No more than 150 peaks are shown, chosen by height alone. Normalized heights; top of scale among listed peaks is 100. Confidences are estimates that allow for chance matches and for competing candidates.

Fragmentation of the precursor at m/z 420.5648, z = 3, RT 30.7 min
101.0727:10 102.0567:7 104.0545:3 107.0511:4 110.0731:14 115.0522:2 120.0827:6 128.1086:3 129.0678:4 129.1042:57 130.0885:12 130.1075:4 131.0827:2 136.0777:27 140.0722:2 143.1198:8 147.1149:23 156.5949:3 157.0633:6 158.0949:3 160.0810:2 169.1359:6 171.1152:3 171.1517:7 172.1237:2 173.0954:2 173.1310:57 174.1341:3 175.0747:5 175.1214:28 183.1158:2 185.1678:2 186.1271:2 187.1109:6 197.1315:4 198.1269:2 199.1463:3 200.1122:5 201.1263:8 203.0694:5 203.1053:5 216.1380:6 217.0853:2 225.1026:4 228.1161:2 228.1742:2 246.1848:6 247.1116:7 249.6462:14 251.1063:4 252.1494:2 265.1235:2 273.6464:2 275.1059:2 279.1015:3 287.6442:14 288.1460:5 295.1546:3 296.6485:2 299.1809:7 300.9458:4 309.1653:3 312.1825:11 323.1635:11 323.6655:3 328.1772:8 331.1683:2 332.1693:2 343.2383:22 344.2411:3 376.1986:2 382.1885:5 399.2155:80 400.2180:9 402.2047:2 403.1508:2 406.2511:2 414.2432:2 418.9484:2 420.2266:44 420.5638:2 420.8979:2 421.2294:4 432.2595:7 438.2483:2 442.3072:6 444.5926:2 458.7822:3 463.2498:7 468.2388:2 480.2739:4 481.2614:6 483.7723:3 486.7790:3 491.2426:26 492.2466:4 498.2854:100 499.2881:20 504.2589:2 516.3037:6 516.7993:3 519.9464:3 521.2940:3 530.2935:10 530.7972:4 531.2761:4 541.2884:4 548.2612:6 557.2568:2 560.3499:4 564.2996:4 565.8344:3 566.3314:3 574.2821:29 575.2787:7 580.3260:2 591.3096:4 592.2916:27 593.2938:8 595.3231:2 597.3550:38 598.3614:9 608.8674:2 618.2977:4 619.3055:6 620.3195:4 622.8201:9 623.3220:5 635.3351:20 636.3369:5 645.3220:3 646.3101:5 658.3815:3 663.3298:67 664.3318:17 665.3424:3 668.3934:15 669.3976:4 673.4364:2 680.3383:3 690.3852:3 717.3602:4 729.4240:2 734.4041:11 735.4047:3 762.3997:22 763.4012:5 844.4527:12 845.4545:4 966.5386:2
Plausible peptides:
* (+43.01)-RAGYTAVVSHR | 0.75
* something unlisted | 0.25
What each peak is:
101.0727  internal AG-CO
110.0731  imm H
129.0678  internal AG
136.0777  imm Y
143.1198  internal AV-CO
156.5949  y2++
158.0949  y1-NH3
171.1152  internal AV
171.1517  internal VV-CO
172.1237  a1
173.0954  internal TA
175.1214  y1
187.1109  internal VS
199.1463  internal VV
200.1122  y3++
225.1026  internal SH
247.1116  internal YT-H2O
249.6462  y4++
265.1235  internal YT
287.6442  b5-H2O++
288.1460  b5-H2O++ iso1
295.1546  y2-NH3
296.6485  b5++
299.1809  y5++
312.1825  y2
323.1635  b6-H2O++
323.6655  b6-H2O++ iso1
328.1772  b3
382.1885  y3-NH3
399.2155  y3
400.2180  y3 iso1
420.5638  prec+++
420.8979  prec+++ iso1
463.2498  a4
480.2739  y4-H2O
481.2614  y4-NH3
491.2426  b4
492.2466  b4 iso1
498.2854  y4
499.2881  y4 iso1
564.2996  a5
574.2821  b5-H2O
580.3260  y5-NH3
592.2916  b5
593.2938  b5 iso1
597.3550  y5
598.3614  y5 iso1
635.3351  a6
636.3369  a6 iso1
645.3220  b6-H2O
663.3298  b6
664.3318  b6 iso1
668.3934  y6
669.3976  y6 iso1
734.4041  a7
735.4047  a7 iso1
762.3997  b7
763.4012  b7 iso1

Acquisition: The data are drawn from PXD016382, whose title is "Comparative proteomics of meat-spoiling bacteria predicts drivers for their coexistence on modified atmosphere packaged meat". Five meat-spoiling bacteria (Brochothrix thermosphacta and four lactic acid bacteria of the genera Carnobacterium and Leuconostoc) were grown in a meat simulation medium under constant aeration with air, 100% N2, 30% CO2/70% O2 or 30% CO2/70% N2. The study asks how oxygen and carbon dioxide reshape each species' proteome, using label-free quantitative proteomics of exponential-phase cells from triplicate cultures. The protein sample was treated with trypsin for digestion. The fragmentation method was HCD, and the measurements were made on Q Exactive HF-X.